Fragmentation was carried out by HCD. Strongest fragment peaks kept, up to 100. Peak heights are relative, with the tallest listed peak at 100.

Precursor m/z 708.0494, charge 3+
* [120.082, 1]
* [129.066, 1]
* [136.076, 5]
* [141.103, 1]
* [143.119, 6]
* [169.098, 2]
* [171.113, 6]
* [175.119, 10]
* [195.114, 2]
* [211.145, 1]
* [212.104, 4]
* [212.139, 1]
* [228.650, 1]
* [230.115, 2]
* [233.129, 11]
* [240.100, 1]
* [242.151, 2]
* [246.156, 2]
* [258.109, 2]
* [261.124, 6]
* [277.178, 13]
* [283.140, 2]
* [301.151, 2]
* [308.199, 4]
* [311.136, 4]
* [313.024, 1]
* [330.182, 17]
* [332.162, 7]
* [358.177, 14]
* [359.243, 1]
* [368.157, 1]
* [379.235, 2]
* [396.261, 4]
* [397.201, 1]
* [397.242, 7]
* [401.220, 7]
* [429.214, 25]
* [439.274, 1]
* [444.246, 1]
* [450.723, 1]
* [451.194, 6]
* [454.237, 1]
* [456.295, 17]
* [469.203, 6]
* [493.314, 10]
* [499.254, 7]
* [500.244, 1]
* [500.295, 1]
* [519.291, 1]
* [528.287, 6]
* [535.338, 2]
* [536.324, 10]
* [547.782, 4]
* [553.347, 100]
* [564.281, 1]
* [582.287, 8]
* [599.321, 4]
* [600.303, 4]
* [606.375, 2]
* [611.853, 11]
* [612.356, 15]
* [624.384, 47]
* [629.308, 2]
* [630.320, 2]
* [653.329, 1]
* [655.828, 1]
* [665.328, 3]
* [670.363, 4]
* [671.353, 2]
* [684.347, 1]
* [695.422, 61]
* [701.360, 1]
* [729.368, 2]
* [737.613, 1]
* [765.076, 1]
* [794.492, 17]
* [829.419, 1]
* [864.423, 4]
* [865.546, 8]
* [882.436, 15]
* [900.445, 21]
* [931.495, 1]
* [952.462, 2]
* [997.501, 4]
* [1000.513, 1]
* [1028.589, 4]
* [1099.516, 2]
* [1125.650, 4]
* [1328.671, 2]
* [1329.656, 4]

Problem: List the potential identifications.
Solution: EGAAGTITQAPPYAVAAPPLAR [99%]

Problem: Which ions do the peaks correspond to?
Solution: y5 = 553.347; y7 = 695.422; y6 = 624.384; internal APPY = 429.214; b10 = 900.445; y8 = 794.492; y4 = 456.295; y12++ 13C = 612.356; b10-H2O = 882.436; internal PPY = 358.177; y5++ = 277.178; y12++ = 611.853; internal PY-CO = 233.129; y1 = 175.119; y5-NH3 = 536.324; b7-H2O = 582.287; internal PYA = 332.162; internal AV = 171.113; b6-H2O = 469.203; internal PPYAV = 528.287; internal PY = 261.124; internal AV-CO = 143.119; immonium Y = 136.076; y10 = 1028.589; internal PPYAVA = 599.321; y11 = 1125.650; b4-H2O = 311.136; b7 = 600.303; internal PPL = 308.199; b11 = 997.501; internal APPL = 379.235; internal TQA-H2O = 283.140; internal PP = 195.114; internal TQA = 301.151; b14 = 1328.671; internal AVA = 242.151; a3 = 230.115; b3 = 258.109; internal AP = 169.098; y2 = 246.156; b9 = 829.419; y3 = 359.243; internal AP-CO = 141.103; internal PL = 211.145; internal TITQ = 444.246; y4++ = 228.650; y4-NH3 = 439.274; b5-H2O = 368.157; b3-H2O = 240.100; internal GA = 129.066

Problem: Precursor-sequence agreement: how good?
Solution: The computed m/z is 708.0479; the error is therefore +2.1 ppm.

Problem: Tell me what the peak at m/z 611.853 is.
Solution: You are looking at y12++ at m/z 611.853, which corresponds to the last 12 residues (PPYAVAAPPLAR), charge 2+.

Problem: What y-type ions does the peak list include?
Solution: y1, y2, y3, y4, y5, y6, y7, y8, y10, y11 and y12.